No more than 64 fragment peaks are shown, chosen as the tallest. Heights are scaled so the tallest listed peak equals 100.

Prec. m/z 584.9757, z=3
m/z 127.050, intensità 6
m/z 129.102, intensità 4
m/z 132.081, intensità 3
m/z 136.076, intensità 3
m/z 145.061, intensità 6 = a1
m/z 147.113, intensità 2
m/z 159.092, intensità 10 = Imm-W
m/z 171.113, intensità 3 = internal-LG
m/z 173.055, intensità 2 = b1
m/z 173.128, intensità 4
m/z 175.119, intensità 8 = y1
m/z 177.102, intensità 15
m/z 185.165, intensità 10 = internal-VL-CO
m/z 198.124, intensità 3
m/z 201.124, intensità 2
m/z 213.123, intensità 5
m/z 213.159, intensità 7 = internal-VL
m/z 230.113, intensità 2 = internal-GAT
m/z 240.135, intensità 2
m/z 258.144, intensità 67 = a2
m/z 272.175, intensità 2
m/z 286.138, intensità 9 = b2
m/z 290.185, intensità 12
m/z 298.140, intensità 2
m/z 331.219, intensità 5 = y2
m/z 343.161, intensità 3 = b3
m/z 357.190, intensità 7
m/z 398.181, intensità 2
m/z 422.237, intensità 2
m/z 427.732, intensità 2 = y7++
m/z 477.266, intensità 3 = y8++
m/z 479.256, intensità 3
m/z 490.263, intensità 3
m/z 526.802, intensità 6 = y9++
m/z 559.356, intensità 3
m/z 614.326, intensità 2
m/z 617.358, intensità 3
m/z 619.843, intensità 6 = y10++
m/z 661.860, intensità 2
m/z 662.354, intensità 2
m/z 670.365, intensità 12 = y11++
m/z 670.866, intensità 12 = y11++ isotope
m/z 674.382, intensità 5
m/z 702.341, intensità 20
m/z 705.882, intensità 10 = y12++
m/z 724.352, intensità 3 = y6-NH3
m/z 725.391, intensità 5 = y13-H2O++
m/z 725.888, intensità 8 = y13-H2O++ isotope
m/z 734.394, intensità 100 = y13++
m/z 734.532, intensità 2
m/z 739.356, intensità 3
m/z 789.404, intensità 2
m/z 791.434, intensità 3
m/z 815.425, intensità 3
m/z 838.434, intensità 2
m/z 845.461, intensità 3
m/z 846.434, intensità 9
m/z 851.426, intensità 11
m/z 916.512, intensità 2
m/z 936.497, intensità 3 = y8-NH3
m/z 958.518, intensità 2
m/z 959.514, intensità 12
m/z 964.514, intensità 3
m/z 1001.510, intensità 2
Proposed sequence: [+57.0215]-DLGATWVVLGHSERR
Certainty: more likely than not, 75%
Close rivals: D[+57.0215]LGATWVVLGHSERR - less likely, 15%
Positional isomers that this scan does not fully resolve.
Source protein: Triosephosphate isomerase (Tpi1, P17751); Organism: Mus musculus; Neutral mass: 1751.905 Da

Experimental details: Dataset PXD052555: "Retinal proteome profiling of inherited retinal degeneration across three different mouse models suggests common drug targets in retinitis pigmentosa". This sample is of Mus musculus origin. Digestion: trypsin. Data were collected with HCD fragmentation on Q Exactive.